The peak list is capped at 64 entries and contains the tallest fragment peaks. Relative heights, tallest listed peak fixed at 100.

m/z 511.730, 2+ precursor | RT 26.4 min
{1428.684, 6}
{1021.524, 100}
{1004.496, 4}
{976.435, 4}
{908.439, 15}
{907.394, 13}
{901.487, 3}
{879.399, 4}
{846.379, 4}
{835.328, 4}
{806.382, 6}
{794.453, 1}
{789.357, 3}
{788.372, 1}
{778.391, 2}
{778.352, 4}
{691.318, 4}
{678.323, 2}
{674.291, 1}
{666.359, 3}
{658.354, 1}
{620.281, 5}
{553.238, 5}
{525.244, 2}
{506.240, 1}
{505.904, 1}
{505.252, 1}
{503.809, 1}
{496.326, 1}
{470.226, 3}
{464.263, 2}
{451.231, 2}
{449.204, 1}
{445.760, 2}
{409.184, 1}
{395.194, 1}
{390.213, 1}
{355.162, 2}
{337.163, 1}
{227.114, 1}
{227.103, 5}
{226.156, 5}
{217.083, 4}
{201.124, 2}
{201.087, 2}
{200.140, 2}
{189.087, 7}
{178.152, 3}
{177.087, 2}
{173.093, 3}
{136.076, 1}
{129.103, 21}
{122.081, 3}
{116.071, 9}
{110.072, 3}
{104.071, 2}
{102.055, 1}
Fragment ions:
- 116.07: y1
- 470.23: y4
- 678.32: y6
- 806.38: y7
- 217.08: b2
- 553.24: b5
- 778.35: b7
- 907.39: b8
- 227.10: y2-H2O
- 355.16: y3-H2O
- 788.37: y7-H2O
- 789.36: y7-NH3
- 189.09: a2
- 525.24: a5
- 879.40: a8
- 337.16: int. QAH
- 102.06: imm(E)
- 110.07: imm(H)
Best hit: SEQAHPQEP
Assignment confidence: near certain, 99%
Close rivals: none
Modified residues: none | Calculated mass: 1021.4465 Da | Cleavages seen: 5 of 8 | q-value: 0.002

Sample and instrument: The sample was taken from Homo sapiens. HLA class I complexes immunoprecipitated with W6/32 antibody, eluted with acetic acid, peptides separated on ProSwift RP-1S into two pooled fractions (even/odd), label-free, Orbitrap Fusion Lumos. There was no protease digestion in this experiment. MS/MS acquired on Orbitrap Fusion Lumos.